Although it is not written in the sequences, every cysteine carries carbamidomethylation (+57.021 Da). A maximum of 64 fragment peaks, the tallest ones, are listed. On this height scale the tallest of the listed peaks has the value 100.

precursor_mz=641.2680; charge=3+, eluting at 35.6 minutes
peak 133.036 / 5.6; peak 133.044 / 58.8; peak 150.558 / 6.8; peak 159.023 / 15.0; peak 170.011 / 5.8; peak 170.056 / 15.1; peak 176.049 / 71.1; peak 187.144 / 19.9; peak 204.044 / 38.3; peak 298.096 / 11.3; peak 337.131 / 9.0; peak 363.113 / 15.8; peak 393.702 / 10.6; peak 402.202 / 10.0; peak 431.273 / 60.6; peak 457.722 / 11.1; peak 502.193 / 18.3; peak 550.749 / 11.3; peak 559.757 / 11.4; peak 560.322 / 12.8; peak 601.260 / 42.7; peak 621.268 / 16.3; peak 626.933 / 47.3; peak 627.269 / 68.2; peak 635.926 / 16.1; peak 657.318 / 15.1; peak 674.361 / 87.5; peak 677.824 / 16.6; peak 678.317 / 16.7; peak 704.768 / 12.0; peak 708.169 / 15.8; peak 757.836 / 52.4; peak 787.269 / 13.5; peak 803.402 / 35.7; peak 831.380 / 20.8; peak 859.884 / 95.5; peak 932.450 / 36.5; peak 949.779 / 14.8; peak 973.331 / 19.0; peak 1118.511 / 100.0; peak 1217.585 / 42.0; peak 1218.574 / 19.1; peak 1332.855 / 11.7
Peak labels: 431.273 (y_4), 560.322 (y_5 +E), 674.361 (y_6 +N), 803.402 (y_7 +E), 402.202 (y_7++), 932.450 (y_8 +E), 1118.511 (y_10 +GE), 559.757 (y_10++), 1217.585 (y_11 +V), 677.824 (y_12++ +H), 757.836 (y_13++ +C), 831.380 (y_14++ +F), 859.884 (y_15++ +G), 204.044 (b_1 +[Carbamyl]-C), 457.722 (y_8-H2O++), 550.749 (y_10-H2O++), 176.049 (a_1), 298.096 (CH internal), 133.044 (immonium C(cam))
Sequences that fit:
1. [Carbamyl]-CGFCHVGEEENEARGK (0.99)
Modifications: carbamylation on the N-terminus
Precursor error: -1.1 ppm
Share of listed intensity explained: 64%
Protein: PHD finger protein 6 (PHF6, Q8IWS0)

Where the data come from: Source organism: Homo sapiens. The digestion used trypsin. Tandem mass spectra were obtained by HCD.